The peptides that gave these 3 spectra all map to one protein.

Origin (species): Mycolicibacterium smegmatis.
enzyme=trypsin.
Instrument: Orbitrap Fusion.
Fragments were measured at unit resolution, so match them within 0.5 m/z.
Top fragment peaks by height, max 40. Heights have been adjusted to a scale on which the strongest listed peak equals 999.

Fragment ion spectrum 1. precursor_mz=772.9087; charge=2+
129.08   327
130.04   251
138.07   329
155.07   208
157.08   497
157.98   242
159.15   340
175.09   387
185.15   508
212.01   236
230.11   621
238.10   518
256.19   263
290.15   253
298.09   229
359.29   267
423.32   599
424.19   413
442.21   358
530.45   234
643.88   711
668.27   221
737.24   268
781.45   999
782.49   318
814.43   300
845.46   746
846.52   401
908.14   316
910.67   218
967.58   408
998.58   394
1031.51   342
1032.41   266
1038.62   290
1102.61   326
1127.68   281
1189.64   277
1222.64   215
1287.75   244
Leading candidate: AM[Oxidation]AQEAINAVLIER (0.99)
Annotation:
175.09 y1 +R
530.45 y4 +LIE
814.43 y7 +NAV
998.58 y9 +AI
1127.68 y10 +E
737.24 y13^2 +M[Oxidation]AQ
290.15 b3 +AM[Oxidation]A
845.46 b8
157.08 y1-H2O
846.52 b8+i

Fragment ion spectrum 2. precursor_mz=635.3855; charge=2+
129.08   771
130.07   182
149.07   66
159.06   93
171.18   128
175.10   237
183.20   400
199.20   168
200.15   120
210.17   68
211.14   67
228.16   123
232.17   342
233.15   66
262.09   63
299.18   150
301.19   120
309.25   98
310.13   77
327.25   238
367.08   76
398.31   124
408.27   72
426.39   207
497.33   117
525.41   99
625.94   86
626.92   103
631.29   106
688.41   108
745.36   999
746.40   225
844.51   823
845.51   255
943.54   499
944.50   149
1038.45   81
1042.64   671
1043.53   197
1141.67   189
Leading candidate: KVVVVGGGTVAQR (0.99)
Annotation:
175.10 y1 +R
631.29 y6
688.41 y7 +G
745.36 y8 +G
844.51 y9 +V
943.54 y10 +V
1042.64 y11 +V
1141.67 y12 +V
228.16 b2 +KV
327.25 b3 +V
426.39 b4 +V
525.41 b5 +V
210.17 b2-H2O
309.25 b3-H2O
408.27 b4-H2O
299.18 a3
398.31 a4
497.33 a5
746.40 y8+i
845.51 y9+i
944.50 y10+i
1043.53 y11+i

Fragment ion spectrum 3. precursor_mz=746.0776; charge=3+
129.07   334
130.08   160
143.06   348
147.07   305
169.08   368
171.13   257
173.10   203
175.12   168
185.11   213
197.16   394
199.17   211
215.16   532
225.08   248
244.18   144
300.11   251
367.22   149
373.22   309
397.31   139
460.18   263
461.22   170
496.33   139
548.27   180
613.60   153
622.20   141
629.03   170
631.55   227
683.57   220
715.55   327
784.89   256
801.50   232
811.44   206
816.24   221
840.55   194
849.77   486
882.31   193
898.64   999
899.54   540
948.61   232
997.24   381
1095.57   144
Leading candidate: AATPVVEALQKDDPGITLELR (0.99)
Annotation:
175.12 y1 +R
631.55 y5
801.50 y7 +GI
898.64 y8 +P
629.03 y11^2 +KDD
784.89 y14^2 +ALQ
849.77 y15^2 +E
948.61 y17^2 +VV
997.24 y18^2 +P
143.06 b2 +AA
244.18 b3 +T
840.55 y15-H2O^2
899.54 y8+i

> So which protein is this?
Multifunctional enzyme siroheme synthase Cysg (cysG, I7G8X9).

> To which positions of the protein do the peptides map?
KVVVVGGGTVAQR (16-28), AATPVVEALQKDDPGITLELR (46-66), AMAQEAINAVLIER (224-237).

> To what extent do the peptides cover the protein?
12% of the protein: 48 of 402 residues.